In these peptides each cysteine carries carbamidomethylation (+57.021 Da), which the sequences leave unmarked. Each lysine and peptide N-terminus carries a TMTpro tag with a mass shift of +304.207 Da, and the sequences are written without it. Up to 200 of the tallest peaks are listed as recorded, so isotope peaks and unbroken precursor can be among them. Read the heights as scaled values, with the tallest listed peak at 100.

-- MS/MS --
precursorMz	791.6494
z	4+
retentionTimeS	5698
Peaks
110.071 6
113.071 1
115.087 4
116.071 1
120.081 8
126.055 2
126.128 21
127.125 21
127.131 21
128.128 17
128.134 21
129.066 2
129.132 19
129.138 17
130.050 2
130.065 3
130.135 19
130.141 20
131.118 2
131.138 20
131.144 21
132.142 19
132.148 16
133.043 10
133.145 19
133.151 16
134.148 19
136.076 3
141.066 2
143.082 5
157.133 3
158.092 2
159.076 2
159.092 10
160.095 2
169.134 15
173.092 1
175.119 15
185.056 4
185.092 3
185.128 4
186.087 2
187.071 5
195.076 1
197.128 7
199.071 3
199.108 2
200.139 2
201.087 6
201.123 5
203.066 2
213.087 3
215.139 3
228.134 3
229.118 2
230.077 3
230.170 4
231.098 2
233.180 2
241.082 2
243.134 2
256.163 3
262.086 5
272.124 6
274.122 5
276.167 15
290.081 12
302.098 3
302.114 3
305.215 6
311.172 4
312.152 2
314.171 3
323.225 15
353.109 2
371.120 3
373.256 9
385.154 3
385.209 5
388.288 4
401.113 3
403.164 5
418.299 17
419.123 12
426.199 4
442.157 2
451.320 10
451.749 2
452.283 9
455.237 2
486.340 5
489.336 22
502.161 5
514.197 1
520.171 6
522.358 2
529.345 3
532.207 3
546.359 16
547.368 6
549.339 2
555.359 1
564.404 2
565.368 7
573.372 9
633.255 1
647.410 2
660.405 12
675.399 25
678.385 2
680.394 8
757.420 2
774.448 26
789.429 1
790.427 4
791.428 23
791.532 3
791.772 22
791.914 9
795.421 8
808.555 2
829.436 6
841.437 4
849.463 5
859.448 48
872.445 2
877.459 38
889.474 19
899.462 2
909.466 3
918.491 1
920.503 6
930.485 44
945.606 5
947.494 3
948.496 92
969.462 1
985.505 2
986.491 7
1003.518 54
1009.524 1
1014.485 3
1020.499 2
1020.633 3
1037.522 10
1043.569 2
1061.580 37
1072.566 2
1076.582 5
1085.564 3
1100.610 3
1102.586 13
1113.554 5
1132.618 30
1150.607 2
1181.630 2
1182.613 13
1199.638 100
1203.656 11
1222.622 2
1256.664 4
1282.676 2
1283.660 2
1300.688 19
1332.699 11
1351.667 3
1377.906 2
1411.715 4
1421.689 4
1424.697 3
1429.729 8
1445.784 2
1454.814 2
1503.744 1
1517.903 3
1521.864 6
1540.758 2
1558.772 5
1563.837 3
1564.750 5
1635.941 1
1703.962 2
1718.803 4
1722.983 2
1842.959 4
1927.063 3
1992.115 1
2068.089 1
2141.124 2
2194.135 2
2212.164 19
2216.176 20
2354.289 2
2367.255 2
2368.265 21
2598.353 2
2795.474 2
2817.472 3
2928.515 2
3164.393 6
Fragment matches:
175.119 → y1 +R
373.256 → y3 +VV
486.340 → y4 +I
573.372 → y5 +S
660.405 → y6 +S
774.448 → y7 +N
889.474 → y8 +D
1003.518 → y9 +N
1102.586 → y10 +V
1199.638 → y11 +P
1300.688 → y12 +T
1429.729 → y13 +E
1558.772 → y14 +E
1718.803 → y15 +C
418.299 → b1 +L
489.336 → b2 +A
546.359 → b3 +G
675.399 → b4 +E
877.459 → b6 +DS
948.496 → b7 +A
1061.580 → b8 +L
1132.618 → b9 +A
1203.656 → b10 +A
1332.699 → b11 +E
1445.784 → b12 +I
158.092 → y1-NH3
555.359 → y5-H2O
757.420 → y7-NH3
872.445 → y8-NH3
985.505 → y9-H2O
986.491 → y9-NH3
1085.564 → y10-NH3
1181.630 → y11-H2O
1182.613 → y11-NH3
1282.676 → y12-H2O
1283.660 → y12-NH3
1411.715 → y13-H2O
1540.758 → y14-H2O
859.448 → b6-H2O
930.485 → b7-H2O
1043.569 → b8-H2O
849.463 → a6
920.503 → a7
115.087 → internal AA-CO
129.066 → internal AG
141.066 → internal SA-H2O
143.082 → internal AA
157.133 → internal AL-CO
159.076 → internal SA
169.134 → internal PV-CO
173.092 → internal AE-CO
185.056 → internal DS-H2O
185.128 → internal AL
187.071 → internal GE
197.128 → internal PV
199.108 → internal TP
201.087 → internal AE
201.123 → internal SI
203.066 → internal DS
213.087 → internal ET-H2O
215.139 → internal EI-CO
230.077 → internal ND
231.098 → internal ET
243.134 → internal EI
262.086 → internal CE-CO
272.124 → internal AAE
274.122 → internal IC
290.081 → internal CE
302.098 → internal GED
311.172 → internal PVN
314.171 → internal AEI
385.154 → internal EIC-H2O
385.209 → internal LAAE
401.113 → internal CEE-H2O
403.164 → internal EIC
419.123 → internal CEE
426.199 → internal PVND
520.171 → internal CEET
532.207 → internal EICE
133.043 → Imm-C(cam)
305.215 → cleaved tag
126.128 → reporter
127.125 → reporter
127.131 → reporter
128.128 → reporter
128.134 → reporter
129.132 → reporter
129.138 → reporter
130.135 → reporter
130.141 → reporter
131.138 → reporter
131.144 → reporter
132.142 → reporter
132.148 → reporter
133.145 → reporter
133.151 → reporter
134.148 → reporter
Peptide call: LAGEDSALAAEICEETPVNDNSSIVVR (near certain)
Formula: C126[13C]7H220N34[15N]2O50S
Mass error: +0.3 ppm
Bonds covered: 24 of 26
From protein: Kinesin heavy chain isoform 5A (Kif5a, Q6QLM7)

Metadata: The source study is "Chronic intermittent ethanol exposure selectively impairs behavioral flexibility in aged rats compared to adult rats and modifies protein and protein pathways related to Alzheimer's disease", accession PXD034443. Species of origin: Rattus norvegicus. Sample details: material: hippocampus; time: young adult (8 weeks old at start); tmt mix: ethanol gavage and water gavage rats; fraction: 9. The peptides result from digestion with trypsin. Note that the instrument was Q Exactive HF.